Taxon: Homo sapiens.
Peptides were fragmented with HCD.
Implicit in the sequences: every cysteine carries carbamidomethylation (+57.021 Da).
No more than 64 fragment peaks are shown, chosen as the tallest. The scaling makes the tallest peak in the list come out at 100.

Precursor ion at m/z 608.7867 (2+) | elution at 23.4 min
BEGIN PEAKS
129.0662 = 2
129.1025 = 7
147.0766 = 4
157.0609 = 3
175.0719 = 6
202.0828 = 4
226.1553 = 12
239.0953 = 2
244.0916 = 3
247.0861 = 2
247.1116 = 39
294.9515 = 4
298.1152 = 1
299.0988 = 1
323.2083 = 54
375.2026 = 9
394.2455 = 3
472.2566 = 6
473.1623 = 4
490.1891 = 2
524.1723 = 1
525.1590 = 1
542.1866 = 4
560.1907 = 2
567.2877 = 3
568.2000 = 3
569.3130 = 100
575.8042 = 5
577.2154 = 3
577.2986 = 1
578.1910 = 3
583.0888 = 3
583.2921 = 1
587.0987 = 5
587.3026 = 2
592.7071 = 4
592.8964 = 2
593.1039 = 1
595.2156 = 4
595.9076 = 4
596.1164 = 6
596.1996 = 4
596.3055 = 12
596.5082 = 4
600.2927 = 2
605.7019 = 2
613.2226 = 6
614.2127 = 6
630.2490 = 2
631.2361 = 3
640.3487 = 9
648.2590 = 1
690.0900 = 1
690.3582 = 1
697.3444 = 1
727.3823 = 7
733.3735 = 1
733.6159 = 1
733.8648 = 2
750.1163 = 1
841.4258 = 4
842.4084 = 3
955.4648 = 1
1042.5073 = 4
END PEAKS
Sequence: SSSNNSAPPKPM [secure, 99%]
Elemental formula: C49H81N15O19S
Calculated mass: 1215.5554 Da
Precursor mass error: +2.8 ppm
Intensity explained: 70%
Backbone bonds with an ion: 9 of 11
Order not shown by the fragments: P11-M12
Annotation: a2 at 147.0766 | b2-H2O at 157.0609 | b2 at 175.0719 | SN internal at 202.0828 | PK internal at 226.1553 | b3-H2O at 244.0916 | y2 at 247.1116 | PPK internal at 323.2083 | y3 at 375.2026 | APPK internal at 394.2455 | y4 at 472.2566 | b5-NH3 at 473.1623 | b5 at 490.1891 | b6-NH3 at 560.1907 | y5 at 569.3130 | b6 at 577.2154 | b7-H2O at 630.2490 | b7-NH3 at 631.2361 | y6 at 640.3487 | b7 at 648.2590 | y7 at 727.3823 | y8 at 841.4258 | y9 at 955.4648 | y10 at 1042.5073